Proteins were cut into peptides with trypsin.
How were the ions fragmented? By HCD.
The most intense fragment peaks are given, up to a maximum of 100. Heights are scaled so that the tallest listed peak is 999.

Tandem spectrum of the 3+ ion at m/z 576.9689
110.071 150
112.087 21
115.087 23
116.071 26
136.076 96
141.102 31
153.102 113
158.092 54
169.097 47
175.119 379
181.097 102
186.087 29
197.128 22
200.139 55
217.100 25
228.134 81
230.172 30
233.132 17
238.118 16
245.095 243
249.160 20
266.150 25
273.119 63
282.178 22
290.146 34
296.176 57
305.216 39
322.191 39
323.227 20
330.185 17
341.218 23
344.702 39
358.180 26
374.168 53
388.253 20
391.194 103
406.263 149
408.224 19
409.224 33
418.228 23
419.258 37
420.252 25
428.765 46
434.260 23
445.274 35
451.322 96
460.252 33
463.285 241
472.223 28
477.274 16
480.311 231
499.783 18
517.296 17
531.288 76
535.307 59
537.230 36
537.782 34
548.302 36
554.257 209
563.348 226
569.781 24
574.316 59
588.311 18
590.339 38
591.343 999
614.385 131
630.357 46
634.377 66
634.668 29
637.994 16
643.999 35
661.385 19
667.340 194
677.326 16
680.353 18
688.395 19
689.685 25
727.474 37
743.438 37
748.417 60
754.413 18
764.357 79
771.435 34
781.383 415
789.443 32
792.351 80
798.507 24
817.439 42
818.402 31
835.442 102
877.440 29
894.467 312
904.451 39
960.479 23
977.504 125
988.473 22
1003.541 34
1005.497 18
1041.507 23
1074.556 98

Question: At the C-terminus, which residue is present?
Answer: Residue: arginine (R).

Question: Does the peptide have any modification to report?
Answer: Affirmative: a TMTpro tag on the N-terminus and oxidation on M5.

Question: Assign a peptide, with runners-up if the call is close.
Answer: [TMTpro]-TGQPM[Oxidation]INLYTDR (99%)

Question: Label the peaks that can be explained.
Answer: 112.087 (immonium R-NH3), 136.076 (immonium Y), 158.092 (y1-NH3), 175.119 (y1), 186.087 (int GQ), 200.139 (int IN-CO), 217.100 (int PM[Oxidation]-CO), 228.134 (int IN), 245.095 (int PM[Oxidation]), 273.119 (y2-NH3), 290.146 (y2), 305.216 (cleaved tag), 341.218 (int INL), 358.180 (int PM[Oxidation]I), 374.168 (y3-NH3), 391.194 (y3), 406.263 (b1), 445.274 (b2-H2O), 463.285 (b2), 472.223 (int PM[Oxidation]IN), 537.230 (y4-NH3), 537.782 (y9-CH4SO(2+)), 554.257 (y4), 563.348 (a3), 569.781 (y9(2+)), 574.316 (b3-NH3), 591.343 (b3), 667.340 (y5), 688.395 (b4), 764.357 (y6-NH3), 771.435 (b5-CH4SO), 781.383 (y6), 818.402 (b5-NH3), 877.440 (y7-NH3), 894.467 (y7), 977.504 (y8-CH4SO), 1041.507 (y8), 1074.556 (y9-CH4SO)
Apparently also in the isolation window: [TMTpro]-ETVNSPAIYK[TMTpro]/3 at m/z 577.34, with 451.322 (y1), 535.307 (b2), 614.385 (y2), 634.377 (b3), 748.417 (b4), 798.507 (y4), 1003.541 (b7)